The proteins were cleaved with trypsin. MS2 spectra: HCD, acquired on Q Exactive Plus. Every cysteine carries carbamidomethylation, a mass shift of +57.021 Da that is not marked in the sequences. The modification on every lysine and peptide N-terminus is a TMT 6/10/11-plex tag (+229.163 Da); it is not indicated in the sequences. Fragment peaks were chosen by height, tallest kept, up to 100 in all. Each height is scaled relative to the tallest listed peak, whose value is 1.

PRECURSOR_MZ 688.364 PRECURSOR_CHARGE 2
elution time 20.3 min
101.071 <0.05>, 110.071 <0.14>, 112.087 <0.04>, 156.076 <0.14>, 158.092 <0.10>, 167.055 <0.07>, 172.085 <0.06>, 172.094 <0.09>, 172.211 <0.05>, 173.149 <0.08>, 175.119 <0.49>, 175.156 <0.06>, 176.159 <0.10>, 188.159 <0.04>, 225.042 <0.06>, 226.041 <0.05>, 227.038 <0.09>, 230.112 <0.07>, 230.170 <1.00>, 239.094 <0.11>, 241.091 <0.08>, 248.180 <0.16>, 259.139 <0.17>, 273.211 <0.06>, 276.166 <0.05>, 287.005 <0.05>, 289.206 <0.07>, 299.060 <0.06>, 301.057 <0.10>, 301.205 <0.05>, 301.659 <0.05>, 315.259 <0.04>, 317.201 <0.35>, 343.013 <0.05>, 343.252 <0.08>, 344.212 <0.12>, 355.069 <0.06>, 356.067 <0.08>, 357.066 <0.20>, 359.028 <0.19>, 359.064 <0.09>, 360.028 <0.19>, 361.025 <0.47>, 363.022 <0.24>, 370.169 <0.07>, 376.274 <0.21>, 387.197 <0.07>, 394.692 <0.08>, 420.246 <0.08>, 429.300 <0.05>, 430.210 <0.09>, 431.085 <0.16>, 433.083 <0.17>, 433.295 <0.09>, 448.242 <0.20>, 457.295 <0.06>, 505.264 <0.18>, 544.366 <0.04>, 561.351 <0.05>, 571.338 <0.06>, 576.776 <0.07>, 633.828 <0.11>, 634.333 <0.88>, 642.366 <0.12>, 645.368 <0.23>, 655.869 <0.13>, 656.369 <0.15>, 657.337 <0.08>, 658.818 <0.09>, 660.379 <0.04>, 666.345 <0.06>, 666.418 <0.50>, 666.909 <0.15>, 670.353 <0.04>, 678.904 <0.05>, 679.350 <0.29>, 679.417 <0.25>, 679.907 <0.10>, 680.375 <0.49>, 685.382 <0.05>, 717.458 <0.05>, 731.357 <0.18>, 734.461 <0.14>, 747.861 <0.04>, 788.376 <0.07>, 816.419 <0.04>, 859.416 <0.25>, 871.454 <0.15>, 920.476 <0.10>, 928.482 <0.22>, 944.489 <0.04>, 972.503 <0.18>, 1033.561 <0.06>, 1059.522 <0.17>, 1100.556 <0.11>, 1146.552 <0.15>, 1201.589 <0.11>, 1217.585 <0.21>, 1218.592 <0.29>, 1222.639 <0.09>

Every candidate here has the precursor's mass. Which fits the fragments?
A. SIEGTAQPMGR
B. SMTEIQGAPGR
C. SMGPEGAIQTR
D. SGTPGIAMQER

Option C, SMGPEGAIQTR.

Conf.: confident
Peak labels: intact tag 230.170, y1 175.119, b1 317.201, precursor-18(2+) 679.350, b7 859.416, y6 645.368, y9 928.482, b2 448.242, b8 972.503, b5 731.357, b3 505.264, y2-17 259.139, y10 1059.522, y8 871.454, b9 1100.556, y1-17 158.092, a2 420.246, b6 788.376, y3-17 387.197, a1 289.206, imm(Q) 101.071, y2 276.166, imm(R-17) 112.087
Probable co-eluting peptide: NLNNMQGK, 2+, precursor 688.89. Ions: y1 376.274, y2 433.295, b2 457.295, y3 561.351, b3 571.338, b4 685.382, b5 816.419, y6 920.476, y7 1033.561